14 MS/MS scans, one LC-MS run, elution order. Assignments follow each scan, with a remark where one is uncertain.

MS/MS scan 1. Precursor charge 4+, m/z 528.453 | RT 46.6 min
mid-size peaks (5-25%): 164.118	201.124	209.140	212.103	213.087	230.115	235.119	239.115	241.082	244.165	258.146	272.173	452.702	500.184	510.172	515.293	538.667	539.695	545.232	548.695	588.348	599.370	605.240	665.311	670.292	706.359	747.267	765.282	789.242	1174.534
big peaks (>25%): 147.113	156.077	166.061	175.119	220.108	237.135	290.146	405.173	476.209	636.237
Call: no confident match

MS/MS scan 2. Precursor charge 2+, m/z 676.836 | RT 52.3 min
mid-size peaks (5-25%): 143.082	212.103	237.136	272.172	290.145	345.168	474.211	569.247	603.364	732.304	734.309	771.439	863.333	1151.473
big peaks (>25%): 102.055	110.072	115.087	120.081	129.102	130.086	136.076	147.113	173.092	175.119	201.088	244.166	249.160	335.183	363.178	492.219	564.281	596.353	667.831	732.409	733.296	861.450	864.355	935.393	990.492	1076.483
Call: KN[Ammonia-loss]HEEEMLALR
How sure: 75%
Matched peaks:
immonium E	102.06
immonium H	110.07
y1	175.12
a3	335.18
b3-H2O	345.17
b3	363.18
b4-H2O	474.21
b4	492.22
y9++	564.28
y5	603.36
p-H2O++	667.83
b6-H2O	732.30
y6	732.41
y7	861.45
b7-H2O	863.33
y8	990.49

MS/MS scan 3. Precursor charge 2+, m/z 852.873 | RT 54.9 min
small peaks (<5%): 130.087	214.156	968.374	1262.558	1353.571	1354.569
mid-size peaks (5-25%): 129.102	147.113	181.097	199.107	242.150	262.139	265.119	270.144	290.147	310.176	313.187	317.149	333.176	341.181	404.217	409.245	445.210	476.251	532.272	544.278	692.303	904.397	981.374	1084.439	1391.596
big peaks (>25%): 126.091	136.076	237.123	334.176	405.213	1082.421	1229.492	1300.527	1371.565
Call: YK[Acetyl]AAFTEC[Carbamidomethyl]C[Carbamidomethyl]QAADK
How sure: 70%
Not ruled out: [Acetyl]-YKAAFTEC[Carbamidomethyl]C[Carbamidomethyl]QAADK (confidence 15%)
Matched peaks (first sequence):
immonium K(ac)-NH3	126.09
y1-H2O	129.10
y1-NH3	130.09
immonium Y	136.08
y1	147.11
internal K[Acetyl]A-CO	214.16
internal K[Acetyl]A	242.15
y2	262.14
internal K[Acetyl]AA	313.19
b2-NH3	317.15
y3	333.18
b2	334.18
y4	404.22
b3	405.21
b4	476.25
y5	532.27
y6	692.30
y8	981.37
y9	1082.42
y10	1229.49
y11	1300.53
y12	1371.57

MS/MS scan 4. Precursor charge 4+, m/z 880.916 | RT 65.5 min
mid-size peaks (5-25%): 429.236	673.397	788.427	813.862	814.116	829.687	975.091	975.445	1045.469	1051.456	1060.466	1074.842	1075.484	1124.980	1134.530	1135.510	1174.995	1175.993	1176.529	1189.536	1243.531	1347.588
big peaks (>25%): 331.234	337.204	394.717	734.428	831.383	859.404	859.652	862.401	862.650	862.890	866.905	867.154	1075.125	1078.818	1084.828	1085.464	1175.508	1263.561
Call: VTITRDTSASTAYMELSSLRSEDTAVYYC[Carbamidomethyl]AR at M+3
How sure: 40%
Matched peaks:
y6	831.38
b16-NH3++	862.40

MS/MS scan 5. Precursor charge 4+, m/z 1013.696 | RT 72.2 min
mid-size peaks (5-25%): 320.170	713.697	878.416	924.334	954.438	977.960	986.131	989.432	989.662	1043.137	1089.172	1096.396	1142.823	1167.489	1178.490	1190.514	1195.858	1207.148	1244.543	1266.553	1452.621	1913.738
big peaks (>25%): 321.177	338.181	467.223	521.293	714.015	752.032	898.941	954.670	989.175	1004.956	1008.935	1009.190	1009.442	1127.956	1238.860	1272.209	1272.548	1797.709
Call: VHTEC[Carbamidomethyl]C[Carbamidomethyl]HGDLLEC[Carbamidomethyl]ADDRADLAK[Acetyl]YIC[Carbamidomethyl]ENQDSISSK
How sure: 30%
Matched peaks:
b3-H2O	320.17
y3	321.18
b3	338.18
b4	467.22
y5	521.29
y18+++	714.02
y8	878.42
b7	924.33
y25+++	986.13
p-H2O++++	1009.19
p-NH3++++	1009.44
y28+++	1089.17
b9	1096.40
b19++	1127.96
y10	1167.49
y30+++	1195.86
y31+++	1238.86
b31+++	1244.54
y32+++	1272.55
b15	1797.71

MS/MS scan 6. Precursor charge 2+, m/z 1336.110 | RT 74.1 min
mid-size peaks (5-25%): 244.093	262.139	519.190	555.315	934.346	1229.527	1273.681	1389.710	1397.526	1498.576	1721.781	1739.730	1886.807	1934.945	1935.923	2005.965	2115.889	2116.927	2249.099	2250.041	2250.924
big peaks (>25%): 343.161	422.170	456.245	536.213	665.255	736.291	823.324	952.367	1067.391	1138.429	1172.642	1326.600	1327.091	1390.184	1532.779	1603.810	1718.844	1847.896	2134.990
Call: LVNEVTEFAK[Trimethyl]TC[Carbamidomethyl]VADESAENC[Carbamidomethyl]DK
How sure: 85%
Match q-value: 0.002; Stretches of unproven order: L1-E4, T6-E7, F8-K10, C12-V13, D22-K23
Matched peaks:
internal NE	244.09
y2	262.14
internal VNE	343.16
y3	422.17
b4	456.25
y4-NH3	519.19
y4	536.21
b5	555.32
y5	665.26
y6	736.29
y7	823.32
y8	952.37
y9	1067.39
y10	1138.43
y12	1397.53
y13	1498.58
y16	1886.81
b17	1935.92
y18	2116.93
b20	2250.04

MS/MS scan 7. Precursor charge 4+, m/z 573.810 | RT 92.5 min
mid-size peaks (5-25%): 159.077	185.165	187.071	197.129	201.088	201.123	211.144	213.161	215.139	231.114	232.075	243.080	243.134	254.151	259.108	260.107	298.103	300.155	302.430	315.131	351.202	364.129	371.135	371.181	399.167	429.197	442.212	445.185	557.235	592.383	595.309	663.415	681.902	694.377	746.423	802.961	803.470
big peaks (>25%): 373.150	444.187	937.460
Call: ADLEMQIENLKE[Methyl]ELAYLKK
How sure: 15%
Not ruled out: ADLEMQIENLKEE[Methyl]LAYLKK (confidence 15%)
Matched peaks (first sequence):
a2	159.08
b2	187.07
b3	300.16
b4	429.20
y11++	681.90
y12++	746.42
y13++	802.96
y13++ 13C	803.47

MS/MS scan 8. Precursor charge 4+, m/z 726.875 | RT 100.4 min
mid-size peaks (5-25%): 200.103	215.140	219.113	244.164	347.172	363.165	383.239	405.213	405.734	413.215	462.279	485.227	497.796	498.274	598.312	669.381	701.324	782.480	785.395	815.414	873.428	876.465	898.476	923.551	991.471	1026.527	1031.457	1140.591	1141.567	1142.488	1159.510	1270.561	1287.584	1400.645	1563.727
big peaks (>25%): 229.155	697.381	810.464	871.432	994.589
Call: HFKGLVLIAFSQYLQQC[Carbamidomethyl]PFDEHVK
How sure: 90%
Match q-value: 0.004; Stretches of unproven order: H1-Q12, P18-E21, H22-K24
Matched peaks:
y2-NH3	229.16
internal FSQ	363.17
y3	383.24
internal QYL	405.21
y7	871.43
y8	1031.46
y9-NH3	1142.49
y9	1159.51
y10-NH3	1270.56
y10	1287.58
y11	1400.65
y12	1563.73

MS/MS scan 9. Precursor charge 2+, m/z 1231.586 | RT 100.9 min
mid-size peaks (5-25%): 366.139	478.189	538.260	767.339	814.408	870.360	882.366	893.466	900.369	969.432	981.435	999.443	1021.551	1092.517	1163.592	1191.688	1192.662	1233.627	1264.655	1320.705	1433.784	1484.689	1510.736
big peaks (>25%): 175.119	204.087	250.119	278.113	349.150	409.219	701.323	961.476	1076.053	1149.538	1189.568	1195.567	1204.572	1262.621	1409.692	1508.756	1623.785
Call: NYAEAK[Hex]DVFLGMFLYEYAR
How sure: 90%
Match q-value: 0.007; Stretches of unproven order: N1-Y2, A5-K6, Y17-A18
Matched peaks:
y1	175.12
a2	250.12
b2	278.11
b3	349.15
y3	409.22
b4	478.19
y4	538.26
y5	701.32
y6	814.41
y7	961.48
y8	1092.52
y9	1149.54
y10	1262.62
y11	1409.69
y12	1508.76
y13	1623.79

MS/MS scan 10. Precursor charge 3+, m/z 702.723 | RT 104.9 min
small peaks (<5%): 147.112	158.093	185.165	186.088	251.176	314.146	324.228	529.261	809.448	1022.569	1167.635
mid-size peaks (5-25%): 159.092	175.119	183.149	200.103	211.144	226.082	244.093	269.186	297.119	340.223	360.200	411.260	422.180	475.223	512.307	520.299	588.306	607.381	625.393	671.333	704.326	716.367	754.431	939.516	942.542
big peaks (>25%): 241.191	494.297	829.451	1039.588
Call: [Acetyl]-IIAATIENAQPILQIDNAR
How sure: 85%
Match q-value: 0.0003; Stretches of unproven order: I1-I2, N8-A9, N17-A18
Matched peaks:
y1-NH3	158.09
y1	175.12
internal PI-CO	183.15
internal NA	186.09
internal AQ	200.10
internal PI	211.14
internal EN-H2O	226.08
a2	241.19
internal EN	244.09
b2-H2O	251.18
b2	269.19
internal NAQ	314.15
internal PIL	324.23
b3	340.22
y3	360.20
b4	411.26
y4	475.22
b5-H2O	494.30
b5	512.31
y9++	520.30
y5	588.31
b6-H2O	607.38
b6	625.39
y6	716.37
b7	754.43
y7	829.45
b9	939.52
y8	942.54
y9-NH3	1022.57
y9	1039.59

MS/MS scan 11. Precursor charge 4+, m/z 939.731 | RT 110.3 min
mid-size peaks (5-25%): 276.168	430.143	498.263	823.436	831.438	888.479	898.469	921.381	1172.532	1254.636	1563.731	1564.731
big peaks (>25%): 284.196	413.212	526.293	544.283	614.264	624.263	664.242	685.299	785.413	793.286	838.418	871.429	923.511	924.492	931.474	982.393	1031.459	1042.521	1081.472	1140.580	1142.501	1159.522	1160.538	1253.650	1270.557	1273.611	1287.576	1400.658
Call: FKDLGEENFK[Carboxymethyl]ALVLIAFAQYLQQC[Carbamidomethyl]PFEDHVK
How sure: 25%
Not ruled out: FK[Carboxymethyl]DLGEENFKALVLIAFAQYLQQC[Carbamidomethyl]PFEDHVK (confidence 5%)
Matched peaks (first sequence):
b2	276.17
internal ALV	284.20
y4	498.26
y7	871.43
b15++	888.48
y8	1031.46
y9-NH3	1142.50
y9	1159.52
y10-NH3	1270.56
y10	1287.58
y11	1400.66
y12	1563.73
y12 13C	1564.73

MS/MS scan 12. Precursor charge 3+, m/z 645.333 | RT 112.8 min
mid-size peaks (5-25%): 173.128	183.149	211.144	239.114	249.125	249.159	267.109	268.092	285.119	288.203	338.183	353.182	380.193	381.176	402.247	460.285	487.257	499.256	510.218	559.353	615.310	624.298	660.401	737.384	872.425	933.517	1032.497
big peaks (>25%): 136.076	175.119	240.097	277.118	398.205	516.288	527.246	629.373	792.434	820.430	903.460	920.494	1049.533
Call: [Carbamyl]-QNLEPLFEQYINNLR
How sure: 75%
Matched peaks:
immonium Y	136.08
y1	175.12
internal PL-CO	183.15
internal PL	211.14
internal FE-CO	249.13
internal FE	277.12
y2	288.20
y3	402.25
internal EPLF	487.26
y4-NH3	499.26
y4	516.29
internal PLFEQ	615.31
y5	629.37
y6	792.43
y7-NH3	903.46
y7	920.49
y8	1049.53

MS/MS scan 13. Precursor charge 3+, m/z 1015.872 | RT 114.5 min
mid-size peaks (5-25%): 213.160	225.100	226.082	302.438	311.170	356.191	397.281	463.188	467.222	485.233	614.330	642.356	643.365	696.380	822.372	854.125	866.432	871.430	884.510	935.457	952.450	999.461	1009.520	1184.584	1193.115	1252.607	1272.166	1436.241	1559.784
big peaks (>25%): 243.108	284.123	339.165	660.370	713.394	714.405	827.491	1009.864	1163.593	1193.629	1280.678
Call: QNLEPLFEQYINNLRRQLDSIVGER at M+1
How sure: 60%
Matched peaks:
internal IV	213.16
b2-H2O	225.10
b2-NH3	226.08
b2	243.11
b3-NH3	339.17
b3	356.19
b4-H2O	467.22
b4	485.23
y6-H2O	642.36
y6-H2O 13C	643.37
y6	660.37
p-H2O+++	1009.52
p-NH3+++	1009.86
b19++	1193.12
y21-NH3++	1272.17
y21++	1280.68

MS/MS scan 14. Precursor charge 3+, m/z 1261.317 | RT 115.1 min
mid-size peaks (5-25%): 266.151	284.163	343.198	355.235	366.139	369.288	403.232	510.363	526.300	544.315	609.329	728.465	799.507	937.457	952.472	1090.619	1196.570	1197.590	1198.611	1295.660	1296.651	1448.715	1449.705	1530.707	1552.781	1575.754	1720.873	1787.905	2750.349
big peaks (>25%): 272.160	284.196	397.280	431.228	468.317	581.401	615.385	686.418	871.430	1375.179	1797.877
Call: TVAAPSVFIFPPSDEQLK[Carbamidomethyl]SGTASVVC[Carbamidomethyl]LLNNFYPR
How sure: 35%
Matched peaks:
b3	272.16
b4	343.20
internal PSVF	431.23
internal PSVFI	544.32
y9	1196.57
y10	1295.66
y24++	1375.18
y25++	1448.72
y13	1552.78
y16	1797.88

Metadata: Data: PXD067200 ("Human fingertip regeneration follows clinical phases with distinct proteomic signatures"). Material from Homo sapiens was analysed. Conditions of this sample: material: wound fluid; clinical group: fingertip amputation wound; treatment: silicone finger cap. The peptides come from proteins digested with trypsin. Which instrument? Q Exactive HF.